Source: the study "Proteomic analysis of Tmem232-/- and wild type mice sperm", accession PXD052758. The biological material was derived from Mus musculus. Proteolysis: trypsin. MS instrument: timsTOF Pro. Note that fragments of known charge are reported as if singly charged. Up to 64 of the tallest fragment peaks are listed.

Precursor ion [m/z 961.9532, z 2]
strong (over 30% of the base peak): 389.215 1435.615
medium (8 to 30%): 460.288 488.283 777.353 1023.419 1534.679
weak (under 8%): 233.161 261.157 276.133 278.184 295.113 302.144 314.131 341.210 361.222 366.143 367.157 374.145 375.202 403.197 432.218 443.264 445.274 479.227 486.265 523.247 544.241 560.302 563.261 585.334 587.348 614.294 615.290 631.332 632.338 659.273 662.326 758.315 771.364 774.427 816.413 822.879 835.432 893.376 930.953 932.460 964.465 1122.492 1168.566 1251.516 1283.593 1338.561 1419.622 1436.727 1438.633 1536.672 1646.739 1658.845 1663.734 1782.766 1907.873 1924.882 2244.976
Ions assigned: 432.218 is y3 +QER | 563.261 is y4 +M | 662.326 is y5 +V | 777.353 is y6 +D | 1023.419 is y8 +MD | 1122.492 is y9 +V | 1251.516 is y10 +E | 1338.561 is y11 +S | 1435.615 is y12 +P | 1534.679 is y13 +V | 261.157 is b2 +IF | 389.215 is b3 +Q | 488.283 is b4 +V | 585.334 is b5 +P | 822.879 is y14-H2O^2+ | 233.161 is a2 | 361.222 is a3 | 460.288 is a4 | 276.133 is FQ internal | 314.131 is PSE internal | 375.202 is FQV internal | 544.241 is PSEVM internal
Sequence: IFQVPSEVMDDVMQER (confidence 99%)
Elemental formula: C82H131N21O28S2
Matched intensity: 73%
Bonds covered: 11 of 15
Protein: Spermatogenesis-associated protein 19, mitochondrial (Spata19, Q9DAQ9)
Residues: 111-126
Organism: Mus musculus
Measured neutral mass: 1921.892 Da